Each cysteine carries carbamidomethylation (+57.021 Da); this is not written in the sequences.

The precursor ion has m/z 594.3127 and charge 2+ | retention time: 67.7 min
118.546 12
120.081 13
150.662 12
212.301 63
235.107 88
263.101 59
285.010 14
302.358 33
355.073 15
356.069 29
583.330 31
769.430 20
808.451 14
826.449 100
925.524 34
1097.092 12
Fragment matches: y8 = 826.449; a2 = 235.107; b2 = 263.101; y9 = 925.524; y5 = 583.330; y7 = 769.430; y8-H2O = 808.451; imm F = 120.081
Best hit: DFVGSVTLGHR [0.90]
Modifications: none
Precursor error: +1.2 ppm
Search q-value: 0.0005
Protein's organism: Saccharomyces cerevisiae

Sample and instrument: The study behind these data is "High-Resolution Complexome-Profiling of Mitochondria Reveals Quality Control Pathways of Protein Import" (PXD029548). The sample was taken from Saccharomyces cerevisiae. Conditions of this sample: material: isolated mitochondria; extract: digitonin-solubilised protein complexes, blue native gel slice; fraction: gel slice 113. Digestion of the proteins employed trypsin. These spectra were measured on Orbitrap Exploris 480.